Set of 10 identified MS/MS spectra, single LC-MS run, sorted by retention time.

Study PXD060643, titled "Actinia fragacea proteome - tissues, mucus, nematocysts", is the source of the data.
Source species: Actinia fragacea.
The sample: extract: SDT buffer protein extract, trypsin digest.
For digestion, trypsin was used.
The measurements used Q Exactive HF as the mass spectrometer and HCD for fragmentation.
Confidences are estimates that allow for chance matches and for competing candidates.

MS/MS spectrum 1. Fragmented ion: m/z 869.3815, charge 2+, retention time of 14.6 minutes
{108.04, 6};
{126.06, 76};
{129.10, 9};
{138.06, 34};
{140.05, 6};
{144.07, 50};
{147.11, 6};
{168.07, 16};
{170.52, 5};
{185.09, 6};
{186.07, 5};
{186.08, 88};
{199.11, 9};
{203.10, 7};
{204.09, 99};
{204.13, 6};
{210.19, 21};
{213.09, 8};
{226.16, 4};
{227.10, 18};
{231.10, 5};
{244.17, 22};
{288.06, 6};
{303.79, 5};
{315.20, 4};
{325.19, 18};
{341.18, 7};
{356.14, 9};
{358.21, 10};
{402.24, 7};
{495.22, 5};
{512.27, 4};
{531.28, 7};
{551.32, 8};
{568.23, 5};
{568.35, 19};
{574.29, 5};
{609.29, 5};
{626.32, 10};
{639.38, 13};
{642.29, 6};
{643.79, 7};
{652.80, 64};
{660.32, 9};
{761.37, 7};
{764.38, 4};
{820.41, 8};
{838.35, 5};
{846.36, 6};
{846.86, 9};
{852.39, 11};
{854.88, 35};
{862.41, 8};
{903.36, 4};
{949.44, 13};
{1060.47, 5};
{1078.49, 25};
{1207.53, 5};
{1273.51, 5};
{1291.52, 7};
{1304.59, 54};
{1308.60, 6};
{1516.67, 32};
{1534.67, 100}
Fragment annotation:
129.10	y1-H2O
138.06	ox HexNAc fragment
144.07	ox HexNAc fragment
147.11	y1
168.07	ox HexNAc-2H2O
186.08	ox HexNAc-H2O
199.11	internal-TP
203.10	a2
204.09	ox HexNAc
213.09	b2-H2O
226.16	y2-H2O
227.10	internal-PE
231.10	b2
244.17	y2
315.20	y3
356.14	internal-PEE
402.24	y4
531.28	y5
568.23	b5-H2O
643.79	y12-H2O++
652.80	y12++
660.32	y6
761.37	y7
862.41	y8
949.44	y9
1060.47	y10-H2O
1078.49	y10
1207.53	y11
1273.51	b12-H2O
1291.52	b12
1304.59	y12
1534.67	Y0
Peptide: ETPEESTTEESAPK with O-linked sugar of composition HexNAc1 (+203.079 Da); the site is not settled (probable, 90%)

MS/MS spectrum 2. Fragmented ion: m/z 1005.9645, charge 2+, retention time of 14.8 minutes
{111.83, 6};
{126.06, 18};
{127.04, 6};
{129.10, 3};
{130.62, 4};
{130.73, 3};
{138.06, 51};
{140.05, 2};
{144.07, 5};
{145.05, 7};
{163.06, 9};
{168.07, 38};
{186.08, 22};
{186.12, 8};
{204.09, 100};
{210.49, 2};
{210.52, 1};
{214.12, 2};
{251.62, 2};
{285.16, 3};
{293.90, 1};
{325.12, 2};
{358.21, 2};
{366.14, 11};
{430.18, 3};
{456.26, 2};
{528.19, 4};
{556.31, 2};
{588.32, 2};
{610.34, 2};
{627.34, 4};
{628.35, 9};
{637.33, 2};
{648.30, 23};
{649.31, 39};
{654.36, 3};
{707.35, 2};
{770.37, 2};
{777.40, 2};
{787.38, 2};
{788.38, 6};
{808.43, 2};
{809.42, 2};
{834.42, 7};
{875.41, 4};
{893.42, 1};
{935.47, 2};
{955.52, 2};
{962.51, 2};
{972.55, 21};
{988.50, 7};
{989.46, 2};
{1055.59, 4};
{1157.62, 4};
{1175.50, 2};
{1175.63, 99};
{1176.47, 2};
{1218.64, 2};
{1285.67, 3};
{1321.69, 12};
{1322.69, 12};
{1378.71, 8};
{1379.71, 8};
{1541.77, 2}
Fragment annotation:
129.10	y1-H2O
138.06	ox HexNAc fragment
144.07	ox HexNAc fragment
168.07	ox HexNAc-2H2O
186.08	ox HexNAc-H2O
186.12	a2
204.09	ox HexNAc
214.12	b2
285.16	b3
366.14	ox HexHexNAc
528.19	ox Hex2HexNAc
588.32	Y1++
637.33	b7-NH3
654.36	b7
808.43	b9-H2O
809.42	b9-NH3
972.55	Y0
1175.63	Y1
1321.69	Y1+Fuc
1322.69	Y1+Fuc isotope
1378.71	Y2
1379.71	Y2 isotope
Peptide: VNALAN(+1038.38)ATAK (probable, 90%)
Calculated mass: 2009.9151 Da
Share of listed intensity explained: 67%

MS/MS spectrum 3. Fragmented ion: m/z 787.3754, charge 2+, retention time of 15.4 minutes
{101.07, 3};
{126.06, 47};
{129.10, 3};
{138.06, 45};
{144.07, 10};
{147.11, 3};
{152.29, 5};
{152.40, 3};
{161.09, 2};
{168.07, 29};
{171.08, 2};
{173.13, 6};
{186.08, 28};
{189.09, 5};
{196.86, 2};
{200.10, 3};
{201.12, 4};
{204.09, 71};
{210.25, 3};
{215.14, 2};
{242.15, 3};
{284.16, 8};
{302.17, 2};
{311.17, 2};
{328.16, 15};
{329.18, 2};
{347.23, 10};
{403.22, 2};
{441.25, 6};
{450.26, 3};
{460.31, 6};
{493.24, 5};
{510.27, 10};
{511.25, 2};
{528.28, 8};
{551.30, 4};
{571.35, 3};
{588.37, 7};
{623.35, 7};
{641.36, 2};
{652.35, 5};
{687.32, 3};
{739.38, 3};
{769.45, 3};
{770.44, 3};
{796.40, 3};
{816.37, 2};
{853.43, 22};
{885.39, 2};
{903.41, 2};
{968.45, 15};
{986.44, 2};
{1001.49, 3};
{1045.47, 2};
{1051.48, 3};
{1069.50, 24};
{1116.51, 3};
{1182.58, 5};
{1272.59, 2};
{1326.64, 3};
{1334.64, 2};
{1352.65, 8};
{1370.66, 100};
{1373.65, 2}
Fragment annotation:
129.10	y1-H2O
138.06	ox HexNAc fragment
144.07	ox HexNAc fragment
147.11	y1
161.09	a2
168.07	ox HexNAc-2H2O
171.08	b2-H2O
173.13	internal-SI-CO
186.08	ox HexNAc-H2O
189.09	b2
201.12	internal-SI
204.09	ox HexNAc
215.14	internal-IT
284.16	b3-H2O
302.17	b3
403.22	b4
450.26	y4
551.30	y5
652.35	y6
739.38	y7
796.40	y8
853.43	y9
903.41	b10-H2O
968.45	y10
1051.48	y11-H2O
1069.50	y11
1182.58	y12
1370.66	Y0
Peptide: TSITDGGSTTTTTK plus O-linked sugar of composition HexNAc1 (+203.079 Da), site not determined (probable, 90%)

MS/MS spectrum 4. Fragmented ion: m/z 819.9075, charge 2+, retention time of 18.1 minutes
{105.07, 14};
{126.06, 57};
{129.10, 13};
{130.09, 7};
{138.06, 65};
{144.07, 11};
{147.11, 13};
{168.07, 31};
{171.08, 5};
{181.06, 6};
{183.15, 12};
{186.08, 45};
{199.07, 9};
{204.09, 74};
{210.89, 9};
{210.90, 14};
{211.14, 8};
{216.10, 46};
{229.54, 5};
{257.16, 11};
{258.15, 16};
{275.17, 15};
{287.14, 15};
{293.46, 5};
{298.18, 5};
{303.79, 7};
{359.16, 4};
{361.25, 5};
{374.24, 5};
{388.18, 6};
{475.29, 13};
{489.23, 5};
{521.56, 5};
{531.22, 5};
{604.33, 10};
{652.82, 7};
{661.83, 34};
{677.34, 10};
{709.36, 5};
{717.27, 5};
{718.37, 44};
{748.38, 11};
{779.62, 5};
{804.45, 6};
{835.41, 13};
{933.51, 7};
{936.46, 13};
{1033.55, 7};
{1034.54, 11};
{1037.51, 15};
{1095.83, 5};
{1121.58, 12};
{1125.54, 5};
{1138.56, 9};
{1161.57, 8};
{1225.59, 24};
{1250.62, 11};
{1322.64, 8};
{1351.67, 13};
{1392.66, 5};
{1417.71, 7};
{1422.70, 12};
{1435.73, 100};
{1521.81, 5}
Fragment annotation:
129.10	y1-H2O
130.09	y1-NH3
138.06	ox HexNAc fragment
144.07	ox HexNAc fragment
147.11	y1
168.07	ox HexNAc-2H2O
183.15	a2
186.08	ox HexNAc-H2O
204.09	ox HexNAc
211.14	b2
257.16	y2-H2O
258.15	y2-NH3
275.17	y2
298.18	b3
652.82	y13-H2O++
661.83	y13++
677.34	y6
718.37	Y0++
748.38	y7
835.41	y8
936.46	y9
1037.51	y10
1138.56	y11
1161.57	b12
1225.59	y12
1322.64	y13
1435.73	Y0
Peptide: LPSTTTSATTAEQK, carrying O-linked sugar of composition HexNAc1 (+203.079 Da) at an undetermined site (probable, 90%)

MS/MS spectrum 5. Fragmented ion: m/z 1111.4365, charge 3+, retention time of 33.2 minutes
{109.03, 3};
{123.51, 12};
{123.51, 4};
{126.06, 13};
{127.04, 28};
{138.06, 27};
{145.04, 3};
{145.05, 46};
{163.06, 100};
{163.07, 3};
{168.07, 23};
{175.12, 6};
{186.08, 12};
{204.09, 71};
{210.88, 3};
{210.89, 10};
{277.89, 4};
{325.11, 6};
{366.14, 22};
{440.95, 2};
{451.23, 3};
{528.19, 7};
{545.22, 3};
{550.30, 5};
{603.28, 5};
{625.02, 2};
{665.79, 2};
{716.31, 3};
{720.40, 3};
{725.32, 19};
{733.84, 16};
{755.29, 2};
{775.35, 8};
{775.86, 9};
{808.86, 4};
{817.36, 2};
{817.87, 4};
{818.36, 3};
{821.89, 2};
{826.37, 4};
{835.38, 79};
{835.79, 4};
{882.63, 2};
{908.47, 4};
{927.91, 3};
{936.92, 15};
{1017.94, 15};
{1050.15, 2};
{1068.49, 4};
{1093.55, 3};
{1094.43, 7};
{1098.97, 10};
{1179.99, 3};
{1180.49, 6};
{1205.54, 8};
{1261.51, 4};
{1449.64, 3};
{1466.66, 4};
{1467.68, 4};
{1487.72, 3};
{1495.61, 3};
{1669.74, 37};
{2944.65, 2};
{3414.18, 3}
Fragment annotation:
138.06	ox HexNAc fragment
168.07	ox HexNAc-2H2O
175.12	y1
186.08	ox HexNAc-H2O
204.09	ox HexNAc
366.14	ox HexHexNAc
451.23	y3
528.19	ox Hex2HexNAc
550.30	y4
603.28	y10++
720.40	y6
733.84	Y0++
835.38	Y1++
908.47	y8
936.92	Y2++
1017.94	Y3++
1068.49	y9
1098.97	Y4++
1179.99	Y5++
1180.49	Y5++ isotope
1205.54	y10
1466.66	Y0
1669.74	Y1
Peptide: FN(+1864.63)HC(+57.02)GMAVVFER picked at isotope +1 (probable, 90%)
Calculated mass: 3330.2936 Da
Share of listed intensity explained: 52%

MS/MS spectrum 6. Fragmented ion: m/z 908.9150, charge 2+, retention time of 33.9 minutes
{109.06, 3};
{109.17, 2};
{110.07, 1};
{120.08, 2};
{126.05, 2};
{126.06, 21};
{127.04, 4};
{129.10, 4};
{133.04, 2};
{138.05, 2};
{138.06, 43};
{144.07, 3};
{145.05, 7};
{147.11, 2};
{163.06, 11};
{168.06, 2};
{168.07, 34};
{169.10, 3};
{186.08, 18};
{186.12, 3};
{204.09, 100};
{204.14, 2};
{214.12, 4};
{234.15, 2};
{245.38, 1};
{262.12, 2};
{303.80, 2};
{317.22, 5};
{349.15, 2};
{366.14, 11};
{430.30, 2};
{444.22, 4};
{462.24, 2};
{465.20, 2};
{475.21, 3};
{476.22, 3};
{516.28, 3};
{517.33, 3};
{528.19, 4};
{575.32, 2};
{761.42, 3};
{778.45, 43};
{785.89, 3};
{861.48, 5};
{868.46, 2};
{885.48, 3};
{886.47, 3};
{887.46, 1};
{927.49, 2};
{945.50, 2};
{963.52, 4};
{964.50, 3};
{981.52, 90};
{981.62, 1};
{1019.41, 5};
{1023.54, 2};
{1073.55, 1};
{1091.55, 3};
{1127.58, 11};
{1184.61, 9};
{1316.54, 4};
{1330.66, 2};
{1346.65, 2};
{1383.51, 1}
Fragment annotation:
120.08	imm(F)
129.10	y1-H2O
138.06	ox HexNAc fragment
144.07	ox HexNAc fragment
147.11	y1
168.07	ox HexNAc-2H2O
186.08	ox HexNAc-H2O
186.12	y2-H2O
204.09	ox HexNAc
204.14	y2
262.12	b2
317.22	y3
349.15	b3
366.14	ox HexHexNAc
430.30	y4
444.22	b4-H2O
462.24	b4
517.33	y5
528.19	ox Hex2HexNAc
575.32	b5
778.45	Y0
981.52	Y1
1127.58	Y1+Fuc
1184.61	Y2
1330.66	Y2+Fuc
1346.65	Y3
Peptide: N(+1038.38)FSILGK (probable, 90%)
Calculated mass: 1815.8136 Da
Share of listed intensity explained: 76%

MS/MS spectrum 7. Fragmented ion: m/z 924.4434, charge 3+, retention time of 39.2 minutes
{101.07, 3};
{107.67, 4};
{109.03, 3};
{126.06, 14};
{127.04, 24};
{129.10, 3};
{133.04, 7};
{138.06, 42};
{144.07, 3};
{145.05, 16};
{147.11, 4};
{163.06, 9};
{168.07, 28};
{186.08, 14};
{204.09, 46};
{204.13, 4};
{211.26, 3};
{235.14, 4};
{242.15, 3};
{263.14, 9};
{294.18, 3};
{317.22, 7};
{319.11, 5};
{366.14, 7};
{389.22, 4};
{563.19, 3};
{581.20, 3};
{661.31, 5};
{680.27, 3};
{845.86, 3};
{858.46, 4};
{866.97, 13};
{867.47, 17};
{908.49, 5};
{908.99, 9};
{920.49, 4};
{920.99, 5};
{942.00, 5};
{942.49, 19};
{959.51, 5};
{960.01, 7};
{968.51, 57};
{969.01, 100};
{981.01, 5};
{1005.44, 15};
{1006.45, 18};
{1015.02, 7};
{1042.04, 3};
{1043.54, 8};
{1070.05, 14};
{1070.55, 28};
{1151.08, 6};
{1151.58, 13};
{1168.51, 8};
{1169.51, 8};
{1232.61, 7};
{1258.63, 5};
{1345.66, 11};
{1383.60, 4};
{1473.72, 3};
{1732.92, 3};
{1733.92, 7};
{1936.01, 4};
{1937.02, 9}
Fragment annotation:
101.07	imm(Q)
129.10	y1-H2O
138.06	ox HexNAc fragment
144.07	ox HexNAc fragment
147.11	y1
168.07	ox HexNAc-2H2O
186.08	ox HexNAc-H2O
204.09	ox HexNAc
204.13	y2
317.22	y3
366.14	ox HexHexNAc
389.22	b3
866.97	Y0++
867.47	Y0++ isotope
968.51	Y1++
969.01	Y1++ isotope
1070.05	Y2++
1070.55	Y2++ isotope
1151.08	Y3++
1151.58	Y3++ isotope
1732.92	Y0
1936.01	Y1
1937.02	Y1 isotope
Peptide: LFQVDHSKN(+1038.38)FSILGK (probable, 90%)
Calculated mass: 2770.3059 Da
Share of listed intensity explained: 59%

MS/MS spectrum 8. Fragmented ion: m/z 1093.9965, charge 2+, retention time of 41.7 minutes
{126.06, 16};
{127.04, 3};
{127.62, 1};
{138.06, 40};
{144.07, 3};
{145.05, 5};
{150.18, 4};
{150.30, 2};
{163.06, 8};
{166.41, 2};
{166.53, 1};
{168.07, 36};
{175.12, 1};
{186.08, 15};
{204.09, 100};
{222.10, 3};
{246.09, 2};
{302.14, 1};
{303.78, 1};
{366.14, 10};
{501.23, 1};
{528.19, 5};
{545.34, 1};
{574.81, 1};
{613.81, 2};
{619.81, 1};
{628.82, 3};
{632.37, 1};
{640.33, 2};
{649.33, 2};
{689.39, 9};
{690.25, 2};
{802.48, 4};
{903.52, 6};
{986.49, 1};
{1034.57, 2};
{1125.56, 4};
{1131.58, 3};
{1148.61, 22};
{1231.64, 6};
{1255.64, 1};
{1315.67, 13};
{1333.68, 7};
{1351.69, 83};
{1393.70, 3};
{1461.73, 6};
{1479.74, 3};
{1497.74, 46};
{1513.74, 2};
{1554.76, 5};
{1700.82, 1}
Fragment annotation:
138.06	ox HexNAc fragment
144.07	ox HexNAc fragment
168.07	ox HexNAc-2H2O
175.12	y1
186.08	ox HexNAc-H2O
204.09	ox HexNAc
246.09	b2
366.14	ox HexHexNAc
528.19	ox Hex2HexNAc
545.34	y5
574.81	Y0++
632.37	y6
689.39	y7
802.48	y8
903.52	y9
1034.57	y10
1148.61	Y0
1351.69	Y1
1497.74	Y1+Fuc
1554.76	Y2
1700.82	Y2+Fuc
Peptide: N(+1038.38)MTIGSGLLSR (probable, 90%)
Calculated mass: 2185.9771 Da
Share of listed intensity explained: 78%

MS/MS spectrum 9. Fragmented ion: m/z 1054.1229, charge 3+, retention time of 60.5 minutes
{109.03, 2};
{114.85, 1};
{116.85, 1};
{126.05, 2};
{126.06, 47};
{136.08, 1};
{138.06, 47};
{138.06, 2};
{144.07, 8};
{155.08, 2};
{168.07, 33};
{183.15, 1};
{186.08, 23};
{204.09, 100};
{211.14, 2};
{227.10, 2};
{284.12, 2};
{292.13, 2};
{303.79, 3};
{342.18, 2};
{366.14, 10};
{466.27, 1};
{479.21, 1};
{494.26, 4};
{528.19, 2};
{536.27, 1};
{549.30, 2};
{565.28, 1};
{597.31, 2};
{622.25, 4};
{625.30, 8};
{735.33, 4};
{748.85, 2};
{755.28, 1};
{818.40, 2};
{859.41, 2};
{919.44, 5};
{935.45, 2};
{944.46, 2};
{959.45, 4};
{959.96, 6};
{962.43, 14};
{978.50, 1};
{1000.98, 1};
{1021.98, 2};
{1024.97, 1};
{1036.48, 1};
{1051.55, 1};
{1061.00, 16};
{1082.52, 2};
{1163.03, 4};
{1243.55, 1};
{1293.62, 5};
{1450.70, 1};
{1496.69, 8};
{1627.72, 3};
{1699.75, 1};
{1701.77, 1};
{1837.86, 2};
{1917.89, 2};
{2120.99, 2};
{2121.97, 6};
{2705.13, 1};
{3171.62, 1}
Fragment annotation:
138.06	ox HexNAc fragment
144.07	ox HexNAc fragment
155.08	b2
168.07	ox HexNAc-2H2O
183.15	internal-PI-CO
186.08	ox HexNAc-H2O
204.09	ox HexNAc
211.14	internal-PI
227.10	internal-PE
284.12	b3
342.18	internal-PIM
366.14	ox HexHexNAc
466.27	a5
494.26	b5
528.19	ox Hex2HexNAc
597.31	a6
622.25	y5
625.30	b6
735.33	y6
935.45	y8
959.45	Y0++
959.96	Y0++ isotope
1061.00	Y1++
1082.52	y9
1293.62	y11
2120.99	Y1
2121.97	Y1 isotope
Peptide: GPEPIMPNFTVIC(+57.02)EGEK with an N-glycan of about 1241 Da, composition not settled, taking the precursor as the M+1 isotope peak (probable, 90%)

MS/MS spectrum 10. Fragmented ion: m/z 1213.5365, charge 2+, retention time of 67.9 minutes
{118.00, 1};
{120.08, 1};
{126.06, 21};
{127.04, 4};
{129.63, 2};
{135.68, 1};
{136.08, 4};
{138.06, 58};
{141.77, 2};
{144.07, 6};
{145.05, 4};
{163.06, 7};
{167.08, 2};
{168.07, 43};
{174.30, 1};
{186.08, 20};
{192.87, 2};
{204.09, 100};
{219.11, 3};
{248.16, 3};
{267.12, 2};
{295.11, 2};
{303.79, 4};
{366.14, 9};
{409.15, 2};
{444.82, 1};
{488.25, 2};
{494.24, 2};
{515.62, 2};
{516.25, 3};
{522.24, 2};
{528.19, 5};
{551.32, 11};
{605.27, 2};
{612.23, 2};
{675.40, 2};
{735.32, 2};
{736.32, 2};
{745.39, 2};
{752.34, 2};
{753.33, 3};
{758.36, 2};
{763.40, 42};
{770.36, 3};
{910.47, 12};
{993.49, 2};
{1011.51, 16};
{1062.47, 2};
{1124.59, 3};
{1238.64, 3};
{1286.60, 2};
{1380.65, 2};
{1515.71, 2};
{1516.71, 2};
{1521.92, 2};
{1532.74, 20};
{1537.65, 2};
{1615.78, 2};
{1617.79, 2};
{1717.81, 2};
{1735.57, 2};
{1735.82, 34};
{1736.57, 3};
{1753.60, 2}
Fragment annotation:
120.08	imm(F)
136.08	imm(Y)
138.06	ox HexNAc fragment
144.07	ox HexNAc fragment
168.07	ox HexNAc-2H2O
186.08	ox HexNAc-H2O
204.09	ox HexNAc
248.16	y2
267.12	a2
295.11	b2
366.14	ox HexHexNAc
409.15	b3
494.24	a4
516.25	internal-PDFGV
522.24	b4
528.19	ox Hex2HexNAc
551.32	y5
605.27	b5-H2O
745.39	y7-H2O
752.34	b6-H2O
753.33	b6-NH3
763.40	y7
770.36	b6
910.47	y8
993.49	y9-H2O
1011.51	y9
1124.59	y10
1238.64	y11
1532.74	Y0
1735.82	Y1
Peptide: YMN(+892.32)LTFPDFGVTK picked at isotope +1 (probable, 90%)
Calculated mass: 2424.0553 Da
Share of listed intensity explained: 82%